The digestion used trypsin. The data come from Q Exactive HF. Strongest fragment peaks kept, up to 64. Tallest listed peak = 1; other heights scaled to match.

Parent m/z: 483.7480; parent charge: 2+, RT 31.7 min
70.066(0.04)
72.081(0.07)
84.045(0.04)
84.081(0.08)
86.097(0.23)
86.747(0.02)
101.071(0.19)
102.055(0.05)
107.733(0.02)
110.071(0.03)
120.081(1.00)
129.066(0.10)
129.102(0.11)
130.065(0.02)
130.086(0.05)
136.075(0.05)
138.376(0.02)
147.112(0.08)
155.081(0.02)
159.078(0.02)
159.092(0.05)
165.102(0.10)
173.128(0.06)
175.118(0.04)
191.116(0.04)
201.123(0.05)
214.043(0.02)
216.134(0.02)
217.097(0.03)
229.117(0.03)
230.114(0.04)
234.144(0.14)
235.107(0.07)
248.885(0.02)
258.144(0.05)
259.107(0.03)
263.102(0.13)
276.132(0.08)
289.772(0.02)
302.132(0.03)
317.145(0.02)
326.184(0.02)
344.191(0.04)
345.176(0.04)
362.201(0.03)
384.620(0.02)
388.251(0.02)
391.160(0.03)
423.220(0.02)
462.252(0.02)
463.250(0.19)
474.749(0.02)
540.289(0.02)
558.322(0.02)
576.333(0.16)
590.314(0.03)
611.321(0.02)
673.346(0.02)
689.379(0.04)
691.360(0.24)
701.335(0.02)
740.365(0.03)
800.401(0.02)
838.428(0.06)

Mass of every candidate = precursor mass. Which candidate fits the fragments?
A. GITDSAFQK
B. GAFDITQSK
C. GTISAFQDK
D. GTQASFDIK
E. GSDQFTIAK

Candidate B. How many b and y ions does each candidate match? 1 for A, 10 for B, 2 for C, 2 for D and 1 for E.

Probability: 0.99
Peak annotations: {"84.045": "immonium Q-NH3", "84.081": "immonium K-NH3", "86.097": "immonium L/I", "101.071": "a_2", "120.081": "immonium F", "129.066": "b_2", "129.102": "y_1-H2O", "130.086": "y_1-NH3", "147.112": "y_1", "201.123": "int(DI-CO)", "216.134": "y_2-H2O", "229.117": "int(DI)", "230.114": "int(TQ)", "234.144": "y_2", "235.107": "int(FD-CO)", "263.102": "int(FD)", "276.132": "b_3", "317.145": "int(TQS)", "344.191": "y_3-H2O", "345.176": "y_3-NH3", "362.201": "y_3", "391.160": "b_4", "463.250": "y_4", "558.322": "y_5-H2O", "576.333": "y_5", "673.346": "y_6-H2O", "691.360": "y_6", "838.428": "y_7"}